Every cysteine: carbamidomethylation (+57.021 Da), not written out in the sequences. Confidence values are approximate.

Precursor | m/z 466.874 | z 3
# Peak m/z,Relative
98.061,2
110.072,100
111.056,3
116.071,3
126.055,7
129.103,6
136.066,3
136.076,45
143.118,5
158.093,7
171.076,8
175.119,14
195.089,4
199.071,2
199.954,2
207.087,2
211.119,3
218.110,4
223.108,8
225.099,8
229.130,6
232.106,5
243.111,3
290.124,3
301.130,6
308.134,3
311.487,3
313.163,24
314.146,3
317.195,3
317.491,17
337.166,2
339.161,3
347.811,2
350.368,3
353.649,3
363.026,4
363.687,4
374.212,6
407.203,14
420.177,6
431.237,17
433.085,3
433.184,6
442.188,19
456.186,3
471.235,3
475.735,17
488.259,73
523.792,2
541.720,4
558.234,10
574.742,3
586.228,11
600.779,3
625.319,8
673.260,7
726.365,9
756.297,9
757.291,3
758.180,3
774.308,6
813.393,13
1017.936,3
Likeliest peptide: (-17.03)-QSSYHSTHGGGAAR
ID confidence: 99%
Elemental formula: C57H83N21O21
Cleavages seen: 10 of 13
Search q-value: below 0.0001
Protein match: DNA-directed RNA polymerase III subunit RPC6 (FUG_LOCUS258138, A0A4E9DIG0)
Residues: 286-299
Species: Gibberella zeae
Order taken from the database: Q1-S2, S3-Y4
Peak identities: imm(H) at 110.07 | imm(Y) at 136.08 | y1-NH3 at 158.09 | a2 at 171.08 | y1 at 175.12 | int HG at 195.09 | b2 at 199.07 | int HS-H2O at 207.09 | int HS at 225.10 | y2-NH3 at 229.13 | int GGGA at 243.11 | int YH at 301.13 | y7^2 at 313.16 | y3 at 317.20 | y8^2 at 363.69 | y4 at 374.21 | y9^2 at 407.20 | y5 at 431.24 | b8^2 at 456.19 | y6-NH3 at 471.24 | y10^2 at 475.74 | y6 at 488.26 | b11^2 at 541.72 | a5 at 558.23 | b5 at 586.23 | y12^2 at 600.78 | y7 at 625.32 | b6 at 673.26 | y8 at 726.37 | b7-H2O at 756.30 | b7 at 774.31 | y9 at 813.39

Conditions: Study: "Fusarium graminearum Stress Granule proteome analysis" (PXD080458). The sample was obtained from Fusarium graminearum. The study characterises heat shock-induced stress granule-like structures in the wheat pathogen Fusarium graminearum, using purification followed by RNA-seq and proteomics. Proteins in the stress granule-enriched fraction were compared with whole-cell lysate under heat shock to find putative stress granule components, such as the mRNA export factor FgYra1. Cleaved with trypsin. Data acquired on Q Exactive.